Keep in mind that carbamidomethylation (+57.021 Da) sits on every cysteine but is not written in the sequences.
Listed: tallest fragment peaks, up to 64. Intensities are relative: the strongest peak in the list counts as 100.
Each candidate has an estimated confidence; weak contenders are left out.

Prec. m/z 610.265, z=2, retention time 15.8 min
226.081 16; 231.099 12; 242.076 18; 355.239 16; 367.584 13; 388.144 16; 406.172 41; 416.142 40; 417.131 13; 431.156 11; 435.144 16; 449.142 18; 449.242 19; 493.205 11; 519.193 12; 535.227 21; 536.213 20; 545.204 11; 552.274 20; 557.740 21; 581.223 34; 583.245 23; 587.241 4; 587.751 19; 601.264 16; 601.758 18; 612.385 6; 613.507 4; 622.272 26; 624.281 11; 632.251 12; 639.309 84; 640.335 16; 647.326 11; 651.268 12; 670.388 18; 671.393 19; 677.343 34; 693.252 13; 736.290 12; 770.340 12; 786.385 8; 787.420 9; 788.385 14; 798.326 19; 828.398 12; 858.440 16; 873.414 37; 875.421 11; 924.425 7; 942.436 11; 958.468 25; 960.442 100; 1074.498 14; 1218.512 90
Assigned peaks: y4 = 552.274 | y5 +S = 639.309 | y6 +F = 786.385 | y7 +S = 873.414 | y8 +S = 960.442 | b6 = 581.223 | y5-NH3 = 622.272 | y8-H2O = 942.436 | b3-H2O = 242.076 | b5-H2O = 416.142 | precursor-H2O^2 = 601.264 | precursor-NH3^2 = 601.758 | int. QNY = 406.172 | int. SQNY = 493.205
Best hit: DGSSSFSQNYK - 99%
Formula: C51H74N14O21; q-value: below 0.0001; Residues the ladder does not order: D1-S3, Q8-K11

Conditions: organism=Flavobacterium johnsoniae. Sample conditions: medium: CYE medium. The enzyme used for digestion was trypsin. The mass spectrometer was timsTOF Pro.